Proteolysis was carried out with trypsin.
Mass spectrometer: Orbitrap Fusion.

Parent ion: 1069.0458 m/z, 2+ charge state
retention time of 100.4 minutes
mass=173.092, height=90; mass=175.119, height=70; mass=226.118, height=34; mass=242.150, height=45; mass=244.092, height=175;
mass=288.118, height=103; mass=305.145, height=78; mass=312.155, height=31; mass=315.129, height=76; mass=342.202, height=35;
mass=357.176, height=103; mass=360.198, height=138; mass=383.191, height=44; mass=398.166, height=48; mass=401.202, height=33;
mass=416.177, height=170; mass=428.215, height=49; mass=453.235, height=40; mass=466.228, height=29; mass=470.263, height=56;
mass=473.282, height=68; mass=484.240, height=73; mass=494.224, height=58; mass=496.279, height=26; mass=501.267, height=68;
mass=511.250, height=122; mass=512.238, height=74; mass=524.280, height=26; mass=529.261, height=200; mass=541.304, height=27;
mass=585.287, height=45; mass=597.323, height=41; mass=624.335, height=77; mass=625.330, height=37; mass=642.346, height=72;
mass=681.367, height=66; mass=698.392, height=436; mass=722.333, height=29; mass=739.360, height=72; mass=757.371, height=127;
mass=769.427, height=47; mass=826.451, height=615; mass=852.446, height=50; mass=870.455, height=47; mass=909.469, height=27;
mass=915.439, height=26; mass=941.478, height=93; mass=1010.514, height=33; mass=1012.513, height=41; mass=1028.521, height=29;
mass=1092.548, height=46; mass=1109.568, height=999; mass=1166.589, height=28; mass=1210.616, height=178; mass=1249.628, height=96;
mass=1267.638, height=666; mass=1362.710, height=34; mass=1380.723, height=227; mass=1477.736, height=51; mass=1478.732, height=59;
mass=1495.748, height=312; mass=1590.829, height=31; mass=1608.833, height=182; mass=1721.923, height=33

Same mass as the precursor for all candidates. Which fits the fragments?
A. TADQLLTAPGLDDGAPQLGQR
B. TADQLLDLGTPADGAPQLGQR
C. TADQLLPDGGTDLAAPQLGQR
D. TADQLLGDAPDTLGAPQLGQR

Choice B (TADQLLDLGTPADGAPQLGQR).

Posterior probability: 99%
Fragment matches: 1109.568 -> y_11, 1267.638 -> y_13, 826.451 -> y_8, 698.392 -> y_6, 1495.748 -> y_15, 1380.723 -> y_14, 529.261 -> b_5, 1608.833 -> y_16, 1210.616 -> y_12, 244.092 -> internal DQ, 416.177 -> b_4, 360.198 -> y_3, 757.371 -> b_7, 511.250 -> b_5-H2O, 288.118 -> b_3, 357.176 -> internal DQL, 1249.628 -> y_13-H2O, 941.478 -> y_9, 173.092 -> b_2, 624.335 -> b_6-H2O, 315.129 -> internal ADQ, 512.238 -> b_5-NH3, 642.346 -> b_6, 739.360 -> b_7-H2O, 175.119 -> y_1, 473.282 -> y_4, 501.267 -> a_5, 681.367 -> y_6-NH3, 1478.732 -> y_15-NH3, 470.263 -> internal DQLL, 1477.736 -> y_15-H2O, 852.446 -> b_8-H2O, 428.215 -> internal ADQL, 398.166 -> b_4-H2O, 769.427 -> y_7, 870.455 -> b_8, 1092.548 -> y_11-NH3, 242.150 -> internal QL, 1012.513 -> y_10, 342.202 -> internal LLD, 1362.710 -> y_14-H2O, 226.118 -> internal PQ, 1010.514 -> b_10-H2O, 1721.923 -> y_17, 1590.829 -> y_16-H2O, 1028.521 -> b_10, 909.469 -> b_9-H2O, 524.280 -> internal PQLGQ